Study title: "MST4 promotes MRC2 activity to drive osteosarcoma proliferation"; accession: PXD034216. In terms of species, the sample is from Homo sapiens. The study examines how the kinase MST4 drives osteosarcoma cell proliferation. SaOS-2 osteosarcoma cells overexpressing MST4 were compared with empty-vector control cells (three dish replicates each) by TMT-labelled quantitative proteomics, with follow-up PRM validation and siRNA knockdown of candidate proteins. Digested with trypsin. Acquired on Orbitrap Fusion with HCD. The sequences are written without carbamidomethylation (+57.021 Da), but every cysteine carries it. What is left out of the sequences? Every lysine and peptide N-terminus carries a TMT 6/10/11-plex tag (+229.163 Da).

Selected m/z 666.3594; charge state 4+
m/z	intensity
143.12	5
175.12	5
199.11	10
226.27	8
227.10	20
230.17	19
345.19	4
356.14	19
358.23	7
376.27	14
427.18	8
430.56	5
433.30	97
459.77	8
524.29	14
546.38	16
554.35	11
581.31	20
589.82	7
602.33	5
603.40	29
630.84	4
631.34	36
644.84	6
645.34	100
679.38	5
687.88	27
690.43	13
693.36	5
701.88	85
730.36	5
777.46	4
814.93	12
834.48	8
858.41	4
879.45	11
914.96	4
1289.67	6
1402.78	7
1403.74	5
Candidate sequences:
#1 DSEKENQIPEEAGSSGLGK (firm)
PTMs: only the fixed ones; Elemental formula: C104[13C]12H191N26[15N]3O41; Calculated monoisotopic mass: 2661.4066 Da; Intensity explained: 78%; Backbone bonds with an ion: 15 of 18; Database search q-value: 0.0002; Taxon: Homo sapiens; Measured neutral mass: 2661.408 Da; Stretches of unproven order: S2-K4, P9-E10
Marked peaks: 199.11 -> internal PE-CO | 227.10 -> internal PE | 230.17 -> intact tag | 345.19 -> b1 | 356.14 -> internal PEE | 376.27 -> y1 | 427.18 -> internal PEEA | 433.30 -> y2 | 459.77 -> b4²⁺ | 524.29 -> b5²⁺ | 546.38 -> y3 | 581.31 -> b6²⁺ | 603.40 -> y4 | 630.84 -> y11²⁺ | 645.34 -> b7²⁺ | 690.43 -> y5 | 693.36 -> b8-NH3²⁺ | 701.88 -> b8²⁺ | 777.46 -> y6 | 814.93 -> b10²⁺ | 834.48 -> y7 | 879.45 -> b11²⁺ | 914.96 -> b12²⁺ | 1289.67 -> b7